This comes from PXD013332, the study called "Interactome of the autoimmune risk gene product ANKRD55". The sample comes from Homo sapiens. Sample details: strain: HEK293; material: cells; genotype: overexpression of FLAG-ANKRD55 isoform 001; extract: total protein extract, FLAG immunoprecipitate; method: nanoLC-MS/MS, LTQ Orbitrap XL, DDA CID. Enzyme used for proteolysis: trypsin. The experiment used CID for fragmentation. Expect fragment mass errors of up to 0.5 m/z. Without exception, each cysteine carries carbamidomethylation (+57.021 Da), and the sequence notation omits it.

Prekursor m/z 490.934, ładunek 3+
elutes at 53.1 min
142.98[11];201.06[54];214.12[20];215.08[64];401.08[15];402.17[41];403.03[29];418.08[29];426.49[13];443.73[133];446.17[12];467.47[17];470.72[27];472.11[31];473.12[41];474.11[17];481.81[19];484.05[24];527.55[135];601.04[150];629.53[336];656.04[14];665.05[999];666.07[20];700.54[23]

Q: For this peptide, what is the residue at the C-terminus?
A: Arginine (R).

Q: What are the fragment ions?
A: 418.08: b5; 443.73: y12+++; 527.55: y9++; 601.04: y10++; 629.53: y11++; 665.05: y12++; 700.54: y13++

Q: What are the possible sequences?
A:
* AAAGFSDIIHELAR - 0.90